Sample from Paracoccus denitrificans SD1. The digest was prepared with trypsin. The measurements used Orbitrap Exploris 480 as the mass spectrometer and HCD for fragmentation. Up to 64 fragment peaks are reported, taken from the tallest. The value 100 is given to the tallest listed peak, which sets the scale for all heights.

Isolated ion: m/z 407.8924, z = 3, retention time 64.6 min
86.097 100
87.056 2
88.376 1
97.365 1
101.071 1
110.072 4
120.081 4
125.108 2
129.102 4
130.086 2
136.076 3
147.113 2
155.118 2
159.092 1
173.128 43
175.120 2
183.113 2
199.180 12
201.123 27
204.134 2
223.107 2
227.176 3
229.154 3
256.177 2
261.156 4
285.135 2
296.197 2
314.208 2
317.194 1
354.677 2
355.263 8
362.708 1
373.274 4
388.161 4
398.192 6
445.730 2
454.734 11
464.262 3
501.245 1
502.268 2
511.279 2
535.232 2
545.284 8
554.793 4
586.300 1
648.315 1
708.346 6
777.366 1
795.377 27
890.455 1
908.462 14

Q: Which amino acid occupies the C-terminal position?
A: Residue: lysine (K).

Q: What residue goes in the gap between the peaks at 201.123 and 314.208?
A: That is a gap of 113.085, so it matches leucine or isoleucine (L/I) (residue mass 113.084).

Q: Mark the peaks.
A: y1+ +K 147.113, y2+ +G 204.134, y3+ +G 261.156, y5+ +HF 545.284, y6+ +Y 708.346, y6++ 354.677, y7+ +S 795.377, y7++ 398.192, y8+ +L 908.462, y8++ 454.734, y9++ +L 511.279, y10++ +S 554.793, b2+ +LS 201.123, b3+ +L 314.208, y1-H2O+ 129.102, y1-NH3+ 130.086, y7-H2O+ 777.366, y8-H2O+ 890.455, y8-H2O++ 445.730, y9-H2O++ 502.268, b2-H2O+ 183.113, b3-H2O+ 296.197, a2+ 173.128, int(LL-CO) 199.180, int(LL) 227.176, int(HF) 285.135, int(SYH) 388.161, int(LSYH) 501.245, int(SYHF) 535.232, imm. L/I 86.097, imm. H 110.072, imm. F 120.081, imm. Y 136.076

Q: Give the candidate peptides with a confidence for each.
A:
  LSLLSYHFGGK [firm, 99%]

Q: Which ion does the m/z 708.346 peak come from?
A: What appears at m/z 708.346 is y6+, namely the last 6 residues (YHFGGK), charge 1+.